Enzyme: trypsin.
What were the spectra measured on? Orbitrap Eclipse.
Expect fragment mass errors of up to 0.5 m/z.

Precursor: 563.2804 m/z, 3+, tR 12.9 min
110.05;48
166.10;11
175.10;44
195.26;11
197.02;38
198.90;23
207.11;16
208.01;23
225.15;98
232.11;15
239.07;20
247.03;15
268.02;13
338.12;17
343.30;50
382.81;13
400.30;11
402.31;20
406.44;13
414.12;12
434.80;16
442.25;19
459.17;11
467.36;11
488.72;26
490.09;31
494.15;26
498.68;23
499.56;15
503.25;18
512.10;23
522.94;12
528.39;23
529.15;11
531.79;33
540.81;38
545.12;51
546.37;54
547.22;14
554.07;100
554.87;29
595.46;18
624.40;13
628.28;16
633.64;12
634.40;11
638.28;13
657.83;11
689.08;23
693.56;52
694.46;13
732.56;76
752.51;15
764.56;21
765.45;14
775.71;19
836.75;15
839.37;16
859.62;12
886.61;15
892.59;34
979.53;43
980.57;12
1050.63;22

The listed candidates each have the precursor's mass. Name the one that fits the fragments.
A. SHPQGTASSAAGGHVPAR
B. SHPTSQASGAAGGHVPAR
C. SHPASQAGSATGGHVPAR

B = SHPTSQASGAAGGHVPAR.

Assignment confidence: secure, 99%
Fragment assignments:
225.15  b2
732.56  y16^2
546.37  b13-H2O^2
693.56  y7
343.30  y3
110.05  imm. H
175.10  y1
979.53  y11
892.59  y10
1050.63  y12
764.56  y8
442.25  y4
207.11  b2-H2O
638.28  b6
694.46  y7 isotope
382.81  y8^2
980.57  y11 isotope
633.64  y14^2